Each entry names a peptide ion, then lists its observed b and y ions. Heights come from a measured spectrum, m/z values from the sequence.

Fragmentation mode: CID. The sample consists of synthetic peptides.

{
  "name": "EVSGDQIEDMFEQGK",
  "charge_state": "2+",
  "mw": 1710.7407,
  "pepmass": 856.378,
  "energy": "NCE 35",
  "peaks": [[316.150,20,"b3"],[332.193,130,"y3"],[427.689,10,"y7++"],[461.235,250,"y4"],[488.199,40,"b5"],[608.304,440,"y5"],[612.782,40,"y10++"],[616.257,60,"b6"],[670.295,30,"y11++"],[698.806,60,"y12++"],[729.341,190,"b7"],[739.344,290,"y6"],[742.322,939,"y13++"],[791.856,20,"y14++"],[973.411,70,"b9"],[983.414,999,"y8"],[1096.498,420,"y9"],[1104.451,100,"b10"],[1224.557,150,"y10"],[1251.520,120,"b11"],[1339.583,40,"y11"],[1380.562,90,"b12"],[1396.605,90,"y12"],[1483.637,100,"y13"],[1508.621,80,"b13"],[1565.642,20,"b14"]]
}

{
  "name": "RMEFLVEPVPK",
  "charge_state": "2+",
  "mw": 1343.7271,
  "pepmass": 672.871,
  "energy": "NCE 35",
  "peaks": [[244.166,340,"y2"],[343.234,10,"y3"],[388.710,10,"b6++"],[417.191,30,"b3"],[440.287,190,"y4"],[453.231,30,"b7++"],[501.758,20,"b8++"],[551.292,30,"b9++"],[564.260,10,"b4"],[569.329,30,"y5"],[677.344,20,"b5"],[776.412,100,"b6"],[905.455,500,"b7"],[928.550,30,"y8"],[1002.508,10,"b8"],[1101.576,999,"b9"],[1188.633,10,"y10"]]
}

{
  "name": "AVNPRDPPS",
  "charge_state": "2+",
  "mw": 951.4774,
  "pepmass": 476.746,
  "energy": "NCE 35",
  "peaks": [[171.113,150,"b2"],[203.103,100,"y2"],[285.156,210,"b3"],[286.145,20,"y5++"],[300.155,699,"y3"],[334.672,20,"y6++"],[375.698,20,"b7++"],[391.693,999,"y7++"],[415.182,60,"y4"],[424.225,200,"b8++"],[441.227,30,"y8++"],[538.310,50,"b5"],[653.337,699,"b6"],[668.336,619,"y6"],[750.389,60,"b7"],[782.379,490,"y7"]]
}

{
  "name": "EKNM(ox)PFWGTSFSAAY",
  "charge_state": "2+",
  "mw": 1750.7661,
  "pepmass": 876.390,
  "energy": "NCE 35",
  "peaks": [[253.118,30,"y2"],[324.155,10,"y3"],[372.188,10,"b3"],[411.187,40,"y4"],[503.726,10,"b8++"],[519.223,140,"b4"],[554.250,10,"b9++"],[558.256,60,"y5"],[597.766,20,"b10++"],[616.276,20,"b5"],[645.288,90,"y6"],[671.300,40,"b11++"],[714.816,70,"b12++"],[746.336,130,"y7"],[750.335,200,"b13++"],[763.344,250,"b6"],[785.853,999,"b14++"],[803.357,400,"y8"],[811.869,20,"y14++"],[949.424,370,"b7"],[989.436,430,"y9"],[1006.445,50,"b8"],[1107.493,140,"b9"],[1136.505,30,"y10"],[1194.525,80,"b10"],[1233.557,400,"y11"],[1341.593,150,"b11"],[1380.593,20,"y12"],[1428.625,80,"b12"],[1494.636,50,"y13"],[1499.662,50,"b13"]]
}